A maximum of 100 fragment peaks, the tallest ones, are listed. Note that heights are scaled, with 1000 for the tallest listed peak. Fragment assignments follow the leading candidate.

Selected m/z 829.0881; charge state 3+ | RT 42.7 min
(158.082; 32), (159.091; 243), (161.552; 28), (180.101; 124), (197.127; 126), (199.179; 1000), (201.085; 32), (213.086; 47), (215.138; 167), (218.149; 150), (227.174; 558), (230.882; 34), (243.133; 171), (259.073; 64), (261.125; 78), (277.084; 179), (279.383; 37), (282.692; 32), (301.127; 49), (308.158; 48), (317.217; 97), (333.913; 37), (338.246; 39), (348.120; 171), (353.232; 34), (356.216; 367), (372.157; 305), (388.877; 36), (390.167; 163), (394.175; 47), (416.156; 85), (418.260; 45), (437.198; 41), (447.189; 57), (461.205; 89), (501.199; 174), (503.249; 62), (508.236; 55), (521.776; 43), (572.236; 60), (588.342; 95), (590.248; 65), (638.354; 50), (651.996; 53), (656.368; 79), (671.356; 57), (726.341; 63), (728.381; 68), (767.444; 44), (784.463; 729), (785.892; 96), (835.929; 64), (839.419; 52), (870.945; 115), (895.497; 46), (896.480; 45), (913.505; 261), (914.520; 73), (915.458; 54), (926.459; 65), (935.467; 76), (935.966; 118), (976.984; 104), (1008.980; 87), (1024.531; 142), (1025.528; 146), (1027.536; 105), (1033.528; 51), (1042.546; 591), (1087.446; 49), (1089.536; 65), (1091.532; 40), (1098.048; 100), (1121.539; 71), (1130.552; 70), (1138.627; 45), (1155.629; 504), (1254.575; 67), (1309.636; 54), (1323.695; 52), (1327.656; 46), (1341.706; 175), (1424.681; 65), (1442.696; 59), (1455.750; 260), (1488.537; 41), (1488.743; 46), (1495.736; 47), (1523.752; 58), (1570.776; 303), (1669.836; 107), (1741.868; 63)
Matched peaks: y2 +AK at 218.149, y3 +V at 317.217, y5 +RD at 588.342, y7 +PV at 784.463, y8 +E at 913.505, y9 +E at 1042.546, y9(2+) at 521.776, y10 +I at 1155.629, y11 +W at 1341.706, y11(2+) at 671.356, y12 +N at 1455.750, y12(2+) at 728.381, y13 +D at 1570.776, y13(2+) at 785.892, y14 +V at 1669.836, y15(2+) +A at 870.945, y16(2+) +E at 935.467, y17(2+) +M[+15.9949] at 1008.980, b2 +II at 227.174, b3 +E at 356.216, y8-H2O at 895.497, y8-NH3 at 896.480, y9-H2O at 1024.531, y9-NH3 at 1025.528, y11-H2O at 1323.695, y16-H2O(2+) at 926.459, y17-CH4SO(2+) at 976.984, y19-NH3(2+) at 1121.539, a2 at 199.179, internal PV at 197.127, internal EA at 201.085, internal IE-CO at 215.138, internal IE at 243.133, internal M[+15.9949]E-H2O at 259.073, internal LM[+15.9949] at 261.125, internal M[+15.9949]E at 277.084, internal NW at 301.127, internal M[+15.9949]EA at 348.120, internal ELM[+15.9949]-H2O at 372.157, internal ELM[+15.9949] at 390.167, internal DNW at 416.156, internal M[+15.9949]EAV at 447.189, internal LM[+15.9949]EA at 461.205, internal IELM[+15.9949] at 503.249, internal PVRDVA at 638.354, imm. W at 159.091, y16(2+)+i at 935.966
Best match: IIELM[+15.9949]EAVDNWIEEPVRDVAK (confidence 0.99)
Calculated monoisotopic mass: 2484.2570 Da
Error: -5.9 ppm
Matched intensity: 77%
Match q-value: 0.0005
Protein match: Elongation factor Tu (tuf, A5FIJ9)
Location: 189-209
Observed mass: 2484.242 Da
Residues whose order the peaks leave open: P15-V16, R17-D18, A20-K21

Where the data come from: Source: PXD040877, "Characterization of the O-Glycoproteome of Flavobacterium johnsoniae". Sample from Flavobacterium johnsoniae UW101. Experimental condition: strain: UW101; material: soluble fraction; extract: SDS-PAGE gel bands, trypsin digest. Cleavage enzyme: trypsin. Mass spectrometer: Orbitrap Fusion Lumos.